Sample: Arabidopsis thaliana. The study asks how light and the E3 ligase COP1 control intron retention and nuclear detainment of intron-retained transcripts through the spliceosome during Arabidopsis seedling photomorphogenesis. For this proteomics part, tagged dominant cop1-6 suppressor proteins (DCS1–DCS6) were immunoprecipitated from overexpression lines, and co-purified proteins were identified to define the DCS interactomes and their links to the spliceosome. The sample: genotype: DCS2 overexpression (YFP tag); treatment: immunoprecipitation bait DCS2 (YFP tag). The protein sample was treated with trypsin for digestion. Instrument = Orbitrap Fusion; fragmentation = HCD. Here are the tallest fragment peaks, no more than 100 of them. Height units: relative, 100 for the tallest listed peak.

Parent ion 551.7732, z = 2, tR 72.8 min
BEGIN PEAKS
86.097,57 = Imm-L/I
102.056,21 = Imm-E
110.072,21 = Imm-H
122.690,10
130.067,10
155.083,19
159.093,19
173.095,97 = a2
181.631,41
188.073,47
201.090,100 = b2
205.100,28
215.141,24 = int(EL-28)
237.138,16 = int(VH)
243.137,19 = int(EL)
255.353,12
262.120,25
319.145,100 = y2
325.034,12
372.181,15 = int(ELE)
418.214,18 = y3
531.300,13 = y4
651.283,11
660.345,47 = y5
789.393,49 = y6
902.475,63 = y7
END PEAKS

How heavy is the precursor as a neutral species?
1101.532 Da, from (m/z − 1.00728) × 2.

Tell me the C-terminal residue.
Tyrosine [Y].

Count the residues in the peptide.
Residue count: 9.

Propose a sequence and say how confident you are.
AELEEIVHY
Certainty: 0.99

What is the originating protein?
ATP-dependent zinc metalloprotease FTSH 4, mitochondrial (FTSH4, O80983), residues 237 to 245; the same sequence is also encoded elsewhere (other genes: 2).

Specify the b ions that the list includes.
b2.